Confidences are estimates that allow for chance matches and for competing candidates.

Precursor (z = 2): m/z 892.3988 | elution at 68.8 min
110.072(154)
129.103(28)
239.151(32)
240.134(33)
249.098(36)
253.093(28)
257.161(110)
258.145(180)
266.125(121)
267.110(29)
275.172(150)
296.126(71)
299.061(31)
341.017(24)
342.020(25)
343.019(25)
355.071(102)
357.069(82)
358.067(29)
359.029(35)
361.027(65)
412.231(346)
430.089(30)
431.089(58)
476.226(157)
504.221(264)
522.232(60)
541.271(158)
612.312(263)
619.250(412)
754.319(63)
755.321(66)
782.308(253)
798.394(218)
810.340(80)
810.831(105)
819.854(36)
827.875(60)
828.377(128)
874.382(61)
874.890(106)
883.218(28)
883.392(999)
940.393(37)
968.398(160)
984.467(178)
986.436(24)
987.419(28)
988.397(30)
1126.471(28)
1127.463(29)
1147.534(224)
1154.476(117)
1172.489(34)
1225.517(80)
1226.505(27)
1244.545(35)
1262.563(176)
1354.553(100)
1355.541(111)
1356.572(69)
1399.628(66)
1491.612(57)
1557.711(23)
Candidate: EPSAHDYWWAEHQK, confident
Formula: C82H106N22O24
Precursor error: +4.5 ppm
Intensity explained: 78%
Bond coverage: 11 of 13
Protein: DNA-dependent metalloprotease SPRTN (SPRTN, Q9H040)
Position in protein: 190-203
Peak labels: imm(H) at 110.072 | y1-18 at 129.103 | int EH-18 at 249.098 | int HD at 253.093 | y2-18 at 257.161 | y2-17 at 258.145 | int HQ at 266.125 | int EH at 267.110 | y2 at 275.172 | b3-18 at 296.126 | y3 at 412.231 | b5-18 at 504.221 | b5 at 522.232 | y4 at 541.271 | y5 at 612.312 | b6-18 at 619.250 | b12^2+ at 755.321 | b7-18 at 782.308 | y6 at 798.394 | b13-18^2+ at 810.340 | b13-17^2+ at 810.831 | y13^2+ at 827.875 | precursor-18^2+ at 883.392 | b8-18 at 968.398 | y7 at 984.467 | y8 at 1147.534 | b9-18 at 1154.476 | b9 at 1172.489 | b10-18 at 1225.517 | y9-18 at 1244.545 | y9 at 1262.563 | b11-18 at 1354.553 | y10 at 1399.628 | b12-18 at 1491.612 | y12 at 1557.711

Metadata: The sample derives from Homo sapiens. Protease used: trypsin. These are HCD spectra.